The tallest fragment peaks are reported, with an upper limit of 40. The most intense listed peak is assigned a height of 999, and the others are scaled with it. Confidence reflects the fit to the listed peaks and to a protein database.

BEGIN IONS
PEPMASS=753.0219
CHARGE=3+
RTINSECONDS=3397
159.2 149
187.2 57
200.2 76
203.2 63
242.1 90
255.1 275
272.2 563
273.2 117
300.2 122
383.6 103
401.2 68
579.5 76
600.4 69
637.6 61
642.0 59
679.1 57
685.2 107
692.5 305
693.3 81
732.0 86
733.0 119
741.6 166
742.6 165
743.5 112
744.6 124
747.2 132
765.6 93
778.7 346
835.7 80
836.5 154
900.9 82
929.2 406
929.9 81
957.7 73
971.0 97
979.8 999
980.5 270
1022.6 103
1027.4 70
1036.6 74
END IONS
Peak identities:
- y6+, 765.6
- y9++, 579.5
- y11++, 692.5
- y13++, 778.7
- y14++, 835.7
- y15++, 900.9
- y16++, 929.2
- y17++, 979.8
- b2+, 300.2
- b3+, 401.2
- a2+, 272.2
- immonium W, 159.2
Proposed peptide: WLTGEDATPENYDTAVYRR
Assignment confidence: near certain, 99%
Modified residues: none | Molecular formula: C99H145N27O34 | Share of listed intensity explained: 52% | Measured neutral mass: 2256.044 Da | Order taken from the database: W1-L2, A7-T8, P9-E10, N11-D13, T14-R19

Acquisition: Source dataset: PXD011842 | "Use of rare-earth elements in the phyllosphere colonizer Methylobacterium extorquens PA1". Species sampled: Methylorubrum extorquens PA1. Conditions of this sample: strain: PA1; material: bacterial cells; setting: in planta (Arabidopsis thaliana phyllosphere). Protein cleavage by trypsin. MS2 spectra: HCD, acquired on Orbitrap Fusion. Low-resolution MS/MS; allow 0.5 m/z on fragment masses.